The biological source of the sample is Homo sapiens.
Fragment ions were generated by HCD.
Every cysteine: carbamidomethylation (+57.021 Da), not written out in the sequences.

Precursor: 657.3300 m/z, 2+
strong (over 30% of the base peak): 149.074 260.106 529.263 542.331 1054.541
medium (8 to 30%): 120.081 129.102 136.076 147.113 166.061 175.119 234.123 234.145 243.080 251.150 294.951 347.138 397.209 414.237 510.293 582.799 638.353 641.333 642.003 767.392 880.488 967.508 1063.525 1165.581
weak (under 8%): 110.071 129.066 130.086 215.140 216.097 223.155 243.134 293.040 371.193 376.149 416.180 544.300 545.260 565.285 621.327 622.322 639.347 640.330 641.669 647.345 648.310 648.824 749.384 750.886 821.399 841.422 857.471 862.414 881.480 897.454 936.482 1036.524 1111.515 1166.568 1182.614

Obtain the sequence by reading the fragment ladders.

Neutral precursor mass: 1312.645 Da, from m/z 657.3300 at charge 2+.

Reading from the C-terminal end, the y series starts at water plus a proton (19.018):
y1 147.113: +128.095 = K
y2 234.145: +87.032 = S
y3 397.209: +163.064 = Y
y4 510.293: +113.084 = L/I
y5 638.353: +128.060 = Q
y6 767.392: +129.039 = E
y7 880.488: +113.096 = L/I
y8 967.508: +87.020 = S
y9 1054.541: +87.033 = S
Subtract the last y ion from the whole peptide (MH+): 259.11 = maybe C(+57.02) + V, or M + Q; order not shown

b series, N-terminal end first, starting from the mass of a proton (1.007):
b2 260.106: +259.099 = maybe C(+57.02) + V, or M + Q; order not shown
b3 347.138: +87.032 = S

Combined: [259.099 Da]SSLEQLYSK. These steps give only the mass of each gap. L = Leu or Ile.

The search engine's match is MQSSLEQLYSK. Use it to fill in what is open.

MQ accounts for the 259.099 gap (calc. 259.099).
Peptide mass: 1312.633 Da (calculated).

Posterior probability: 0.90
Marked peaks:
1054.541: y9
260.106: b2
397.209: y3
243.080: b2-NH3
967.508: y8
234.145: y2
767.392: y6
880.488: y7
510.293: y4
638.353: y5
582.799: y10-H2O++
1165.581: y10-NH3
129.102: y1-H2O
136.076: imm(Y)
147.113: y1
347.138: b3
1036.524: y9-H2O
621.327: y5-NH3
130.086: y1-NH3
371.193: internal LEQ
243.134: internal LE
216.097: internal QS
215.140: internal LE-CO
749.384: y6-H2O